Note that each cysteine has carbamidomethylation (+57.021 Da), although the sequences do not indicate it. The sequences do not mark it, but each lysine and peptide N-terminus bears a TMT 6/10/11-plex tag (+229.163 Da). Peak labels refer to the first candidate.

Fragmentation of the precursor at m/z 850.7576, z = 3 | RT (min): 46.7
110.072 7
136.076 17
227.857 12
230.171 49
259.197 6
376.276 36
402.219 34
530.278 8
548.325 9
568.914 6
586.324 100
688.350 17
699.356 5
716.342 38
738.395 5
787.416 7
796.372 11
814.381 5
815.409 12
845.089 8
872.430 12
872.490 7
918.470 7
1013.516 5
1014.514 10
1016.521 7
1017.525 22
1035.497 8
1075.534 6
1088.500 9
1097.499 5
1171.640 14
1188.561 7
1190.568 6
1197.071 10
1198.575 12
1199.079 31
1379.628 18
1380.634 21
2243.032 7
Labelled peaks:
  376.28 y1+ +K
  548.33 y3+ +GD
  1171.64 y9+
  586.32 y9++
  402.22 b2+ +GD
  530.28 b3+ +Q
  716.34 b5+ +GE
  815.41 b6+ +V
  872.43 b7+ +G
  1035.50 b8+ +Y
  1379.63 b12+
  699.36 y12-NH3++
  259.20 a1+
  688.35 a5+
  787.42 a6+
  845.09 parent-NH3+++
  136.08 imm. Y
  230.17 intact tag
  1380.63 b12+ iso1
Suggested sequence: GDQGEVGYTGADGPQGQRGDK
Confidence in the match: probable, 90%
Formula: C100[13C]8H170N30[15N]2O39 | Precursor mass error: -0.1 ppm | Intensity explained: 68% | Bond coverage: 9 of 20 | From protein: Viking, isoform A (vkg, Q9VMV5) | Protein's organism: Drosophila melanogaster | Residues the ladder does not order: G1-D2, G4-E5, T9-D12, G13-R18, G19-D20

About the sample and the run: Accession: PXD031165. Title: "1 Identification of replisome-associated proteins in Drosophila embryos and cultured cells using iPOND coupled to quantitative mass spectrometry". The analysed material came from Drosophila melanogaster. Recorded for this sample: extract: iPOND streptavidin pull-down of EdU-labelled nascent chromatin; multiplexed conditions: EdU pulse and thymidine chase replicates. The protease here was trypsin. Fragment ions were generated by HCD.